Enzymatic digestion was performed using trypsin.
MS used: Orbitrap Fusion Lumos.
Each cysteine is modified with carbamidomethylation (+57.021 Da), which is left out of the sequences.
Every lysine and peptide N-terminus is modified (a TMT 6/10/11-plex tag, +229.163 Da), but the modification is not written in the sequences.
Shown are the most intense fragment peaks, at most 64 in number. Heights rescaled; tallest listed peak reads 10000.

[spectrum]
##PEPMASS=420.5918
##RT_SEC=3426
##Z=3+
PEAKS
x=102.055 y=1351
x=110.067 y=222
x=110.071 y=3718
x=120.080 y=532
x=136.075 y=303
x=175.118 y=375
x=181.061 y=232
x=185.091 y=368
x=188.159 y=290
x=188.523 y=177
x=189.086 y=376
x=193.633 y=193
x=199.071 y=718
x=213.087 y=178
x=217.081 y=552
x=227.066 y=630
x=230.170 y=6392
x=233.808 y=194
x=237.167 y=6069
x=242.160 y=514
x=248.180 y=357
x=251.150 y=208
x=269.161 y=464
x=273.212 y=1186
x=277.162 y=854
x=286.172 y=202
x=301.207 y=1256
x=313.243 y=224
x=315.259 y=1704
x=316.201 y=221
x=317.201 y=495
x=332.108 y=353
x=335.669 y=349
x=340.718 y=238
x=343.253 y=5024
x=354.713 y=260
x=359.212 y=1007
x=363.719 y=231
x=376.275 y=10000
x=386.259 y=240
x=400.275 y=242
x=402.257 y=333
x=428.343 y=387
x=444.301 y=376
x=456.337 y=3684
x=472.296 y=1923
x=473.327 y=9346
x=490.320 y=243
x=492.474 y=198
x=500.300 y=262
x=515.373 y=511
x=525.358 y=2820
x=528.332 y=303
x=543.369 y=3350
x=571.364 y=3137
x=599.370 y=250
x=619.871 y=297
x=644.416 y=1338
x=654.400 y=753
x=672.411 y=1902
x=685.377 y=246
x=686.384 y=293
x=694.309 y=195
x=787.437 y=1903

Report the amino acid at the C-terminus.
Lysine, K.

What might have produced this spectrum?
ILSEDPK - strong

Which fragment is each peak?
- 102.06: imm. E
- 185.09: int. DP-CO
- 189.09: int. SE-CO
- 199.07: int. SE-H2O
- 213.09: int. DP
- 217.08: int. SE
- 230.17: intact tag
- 237.17: y2++
- 315.26: a1
- 332.11: int. SED
- 343.25: b1
- 376.28: y1
- 428.34: a2
- 456.34: b2
- 473.33: y2
- 515.37: a3
- 525.36: b3-H2O
- 543.37: b3
- 644.42: a4
- 654.40: b4-H2O
- 672.41: b4
- 787.44: b5

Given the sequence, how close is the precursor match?
Referenced to the computed m/z of 420.5919, the error is -0.2 ppm.